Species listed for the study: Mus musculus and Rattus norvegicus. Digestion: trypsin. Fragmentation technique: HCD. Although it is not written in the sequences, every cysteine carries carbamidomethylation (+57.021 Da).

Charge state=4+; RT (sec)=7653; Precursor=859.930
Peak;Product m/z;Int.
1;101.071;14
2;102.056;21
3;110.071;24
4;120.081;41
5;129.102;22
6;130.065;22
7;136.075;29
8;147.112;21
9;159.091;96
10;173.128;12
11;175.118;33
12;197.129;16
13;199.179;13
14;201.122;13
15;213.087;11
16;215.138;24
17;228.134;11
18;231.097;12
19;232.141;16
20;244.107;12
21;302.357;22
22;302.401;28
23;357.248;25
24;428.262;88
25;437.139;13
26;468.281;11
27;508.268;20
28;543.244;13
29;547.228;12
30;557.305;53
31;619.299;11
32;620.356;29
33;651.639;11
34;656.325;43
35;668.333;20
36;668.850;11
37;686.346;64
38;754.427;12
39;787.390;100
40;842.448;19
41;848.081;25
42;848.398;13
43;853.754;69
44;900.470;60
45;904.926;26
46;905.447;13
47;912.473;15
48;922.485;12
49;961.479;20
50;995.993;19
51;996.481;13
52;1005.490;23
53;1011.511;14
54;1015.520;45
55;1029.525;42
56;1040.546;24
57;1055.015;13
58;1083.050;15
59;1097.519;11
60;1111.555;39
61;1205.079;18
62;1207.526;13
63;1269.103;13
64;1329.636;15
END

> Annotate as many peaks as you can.
175.118	y1
232.141	y2
428.262	y4
557.305	y5
686.346	y6
787.390	y7
900.470	y8
1029.525	y9
1329.636	y12
656.325	b6
668.333	b12(2+)
904.926	b16(2+)
961.479	b17(2+)
1083.050	b20(2+)
1111.555	b21(2+)
1269.103	b23(2+)
1011.511	y9-H2O
1205.079	y22-H2O(2+)
995.993	b18-H2O(2+)
996.481	b18-NH3(2+)
173.128	LS-CO internal
197.129	PV internal
201.122	LS internal
213.087	DP internal
215.138	IT internal
231.097	TE internal
244.107	GW internal
468.281	PKEL internal
543.244	PSKDD internal
102.056	immonium E
120.081	immonium F
159.091	immonium W

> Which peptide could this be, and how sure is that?
IPSKDDPKELPDPFNDLSVGGWEITEEPVGR
Estimated confidence: 0.99

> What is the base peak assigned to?
m/z 787.390 = y7; the last 7 residues (TEEPVGR), charge 1+.

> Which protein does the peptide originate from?
Tectonin beta-propeller repeat-containing protein 1 (Tecpr1, Q80VP0, Mus musculus), residues 178 to 208 (not unique: other genes encoding it, 1).